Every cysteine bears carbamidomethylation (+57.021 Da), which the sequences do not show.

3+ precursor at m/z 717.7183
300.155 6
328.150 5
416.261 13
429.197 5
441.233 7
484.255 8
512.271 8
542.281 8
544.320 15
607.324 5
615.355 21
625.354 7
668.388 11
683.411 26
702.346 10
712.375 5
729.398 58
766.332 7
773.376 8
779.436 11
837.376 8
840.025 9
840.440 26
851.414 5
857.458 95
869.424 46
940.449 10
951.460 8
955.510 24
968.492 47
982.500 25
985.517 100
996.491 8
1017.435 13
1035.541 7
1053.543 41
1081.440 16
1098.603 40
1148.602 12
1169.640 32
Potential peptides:
- IGELEPTELAIQQNAQGLAR - confident, 99%
Chemical formula: C92H155N27O32
Calculated monoisotopic mass: 2150.1331 Da
Mass error: -0.0 ppm
Share of listed intensity explained: 73%
Backbone bonds with an ion: 11 of 19
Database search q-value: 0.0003
Protein match: Fructose-bisphosphate aldolase (LOC112286803, A9SKS8)
Residues: 149-168
Taxon: Physcomitrium patens
Residues the ladder does not order: I1-E3, L4-E5, P6-E8, G17-R20
What each peak is:
416.261	y4
544.320	y5
615.355	y6
729.398	y7
857.458	y8
985.517	y9
1098.603	y10
1169.640	y11
300.155	b3
542.281	b5
869.424	b8
982.500	b9
1053.543	b10
712.375	y7-NH3
968.492	y9-NH3
851.414	b8-H2O
1035.541	b10-H2O
328.150	int(EPT)
429.197	int(GELE)
441.233	int(LEPT)
512.271	int(PTELA)
625.354	int(PTELAI)

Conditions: Source organism: Physcomitrium patens. The digesting enzyme was trypsin. The instrument was LTQ Orbitrap Velos.